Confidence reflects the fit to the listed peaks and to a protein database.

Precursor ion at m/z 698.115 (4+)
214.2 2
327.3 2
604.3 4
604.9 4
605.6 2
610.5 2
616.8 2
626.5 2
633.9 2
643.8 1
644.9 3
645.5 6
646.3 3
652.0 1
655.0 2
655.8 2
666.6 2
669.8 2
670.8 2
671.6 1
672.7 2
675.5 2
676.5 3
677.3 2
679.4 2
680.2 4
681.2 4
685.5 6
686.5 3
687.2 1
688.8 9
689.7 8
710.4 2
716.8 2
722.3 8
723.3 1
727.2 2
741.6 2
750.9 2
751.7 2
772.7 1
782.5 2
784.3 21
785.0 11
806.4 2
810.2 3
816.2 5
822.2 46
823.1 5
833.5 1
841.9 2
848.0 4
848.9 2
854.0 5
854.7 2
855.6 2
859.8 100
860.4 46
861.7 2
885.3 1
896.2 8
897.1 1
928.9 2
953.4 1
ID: NVIIWGNHSSTQYPDVNHAVVITPK (secure, 99%)
Calculated mass: 2788.4297 Da | Intensity explained: 46% | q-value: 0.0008 | Order not fixed by the main ion series: N1-V2, G6-Y13, P14-K25
Assignments: 645.5: y12(2+) | 784.3: y21(3+) | 822.2: y22(3+) | 859.8: y23(3+) | 626.5: b5 | 848.0: b15-18(2+)

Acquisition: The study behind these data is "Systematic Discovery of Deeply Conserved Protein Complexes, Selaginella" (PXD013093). Taxonomy: Selaginella moellendorffii. Sample details: run type: fraction series; material: green tissue; extract: native protein extract, size exclusion chromatography; fraction: SEC fraction 04. Digested with trypsin. The instrument used was Orbitrap Fusion Lumos. MS2 resolution: low (0.5 m/z tolerance).